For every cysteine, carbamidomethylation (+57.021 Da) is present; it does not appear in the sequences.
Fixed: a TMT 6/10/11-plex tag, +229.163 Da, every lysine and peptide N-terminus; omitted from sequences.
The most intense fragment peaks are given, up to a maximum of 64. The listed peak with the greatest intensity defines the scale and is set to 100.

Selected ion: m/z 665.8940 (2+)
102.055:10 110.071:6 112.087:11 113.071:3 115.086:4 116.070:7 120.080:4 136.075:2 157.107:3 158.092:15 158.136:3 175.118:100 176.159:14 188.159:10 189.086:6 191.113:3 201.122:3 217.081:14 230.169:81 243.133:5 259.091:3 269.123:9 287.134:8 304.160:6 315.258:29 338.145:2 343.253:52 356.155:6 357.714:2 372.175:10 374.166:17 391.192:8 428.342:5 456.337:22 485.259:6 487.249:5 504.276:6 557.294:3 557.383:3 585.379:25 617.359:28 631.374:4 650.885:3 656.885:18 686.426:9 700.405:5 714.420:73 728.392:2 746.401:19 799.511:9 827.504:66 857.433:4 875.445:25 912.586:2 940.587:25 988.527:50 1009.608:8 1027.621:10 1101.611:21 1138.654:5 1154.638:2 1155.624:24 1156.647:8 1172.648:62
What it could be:
- LLEEILSER 0.99
Formula: C56[13C]4H104N13[15N]O19
Mass error: +2.1 ppm
Cleavages seen: 8 of 8
From protein: S1 motif domain-containing protein (NEMVEDRAFT_v1g244138, A7SBJ3)
Organism: Nematostella vectensis
Measured neutral mass: 1329.773 Da
Fragment annotation: [(102.055, "Imm-E"), (112.087, "Imm-R-NH3"), (157.107, "y1-H2O"), (158.092, "y1-NH3"), (175.118, "y1"), (189.086, "SE-CO internal"), (201.122, "LS internal"), (217.081, "SE internal"), (230.169, "cleaved tag"), (243.133, "LE internal"), (259.091, "EE internal"), (287.134, "y2-NH3"), (304.160, "y2"), (315.258, "a1"), (343.253, "b1"), (372.175, "LEE internal"), (374.166, "y3-NH3"), (391.192, "y3"), (428.342, "a2"), (456.337, "b2"), (485.259, "LEEI internal"), (487.249, "y4-NH3"), (504.276, "y4"), (557.383, "a3"), (585.379, "b3"), (617.359, "y5"), (656.885, "precursor-H2O^2"), (686.426, "a4"), (714.420, "b4"), (728.392, "y6-H2O"), (746.401, "y6"), (799.511, "a5"), (827.504, "b5"), (857.433, "y7-H2O"), (875.445, "y7"), (940.587, "b6"), (988.527, "y8"), (1009.608, "b7-H2O"), (1027.621, "b7"), (1138.654, "b8-H2O")]

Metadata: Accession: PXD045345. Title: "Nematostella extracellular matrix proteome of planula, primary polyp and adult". The sample analysed here came from Nematostella vectensis. Conditions of this sample: material: decellularized mesoglea (extracellular matrix). Digestion was done with trypsin. The experiment used Q Exactive as its mass spectrometer.